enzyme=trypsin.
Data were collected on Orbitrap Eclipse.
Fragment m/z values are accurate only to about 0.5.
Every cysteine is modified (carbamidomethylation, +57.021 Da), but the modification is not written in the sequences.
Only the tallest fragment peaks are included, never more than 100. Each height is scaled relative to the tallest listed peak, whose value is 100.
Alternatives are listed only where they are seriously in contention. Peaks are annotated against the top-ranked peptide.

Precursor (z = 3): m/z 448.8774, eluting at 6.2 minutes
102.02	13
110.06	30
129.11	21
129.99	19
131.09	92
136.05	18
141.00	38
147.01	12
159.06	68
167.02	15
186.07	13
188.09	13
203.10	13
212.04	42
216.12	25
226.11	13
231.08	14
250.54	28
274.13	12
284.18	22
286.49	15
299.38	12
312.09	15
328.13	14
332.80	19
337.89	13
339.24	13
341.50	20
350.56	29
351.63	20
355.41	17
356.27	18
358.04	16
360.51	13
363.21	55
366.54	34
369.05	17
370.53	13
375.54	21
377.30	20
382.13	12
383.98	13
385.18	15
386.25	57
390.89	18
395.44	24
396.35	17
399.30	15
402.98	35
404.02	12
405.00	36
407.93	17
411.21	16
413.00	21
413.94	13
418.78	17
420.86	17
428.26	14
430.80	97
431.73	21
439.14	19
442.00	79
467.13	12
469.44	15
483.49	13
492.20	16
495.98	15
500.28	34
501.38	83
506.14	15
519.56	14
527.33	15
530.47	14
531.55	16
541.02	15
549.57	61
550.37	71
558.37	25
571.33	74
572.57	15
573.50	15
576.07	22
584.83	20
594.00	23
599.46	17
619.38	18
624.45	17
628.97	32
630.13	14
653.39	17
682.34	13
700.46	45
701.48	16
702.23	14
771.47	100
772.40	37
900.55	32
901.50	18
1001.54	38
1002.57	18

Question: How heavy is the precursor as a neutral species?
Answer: By the relation M = (m/z − 1.00728) × 3, M is 1343.610 Da.

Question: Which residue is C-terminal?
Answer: Arginine (R)

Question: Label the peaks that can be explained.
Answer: 363.21 = y(3), 500.28 = y(4), 571.33 = y(5), 700.46 = y(6), 771.47 = y(7), 386.25 = y(7)++, 900.55 = y(8), 1001.54 = y(9), 501.38 = y(9)++, 558.37 = y(10)++, 594.00 = y(11)++, 159.06 = b(2), 428.26 = b(5)-NH3, 131.09 = a(2), 110.06 = imm H, 701.48 = y(6) M+1, 772.40 = y(7) M+1, 901.50 = y(8) M+1, 1002.57 = y(9) M+1

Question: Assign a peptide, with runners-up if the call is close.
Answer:
- ASANTEAEAHSTR, confident, 99%

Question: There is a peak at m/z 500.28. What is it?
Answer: It is y(4) at m/z 500.28: the last 4 residues (HSTR), charge 1+.

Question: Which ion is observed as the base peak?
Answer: The identity of the m/z 771.47 peak is y(7): the last 7 residues (AEAHSTR), charge 1+.

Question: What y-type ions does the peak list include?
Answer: y3, y4, y5, y6, y7, y8, y9, y10 and y11.

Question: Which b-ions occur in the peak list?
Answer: b2.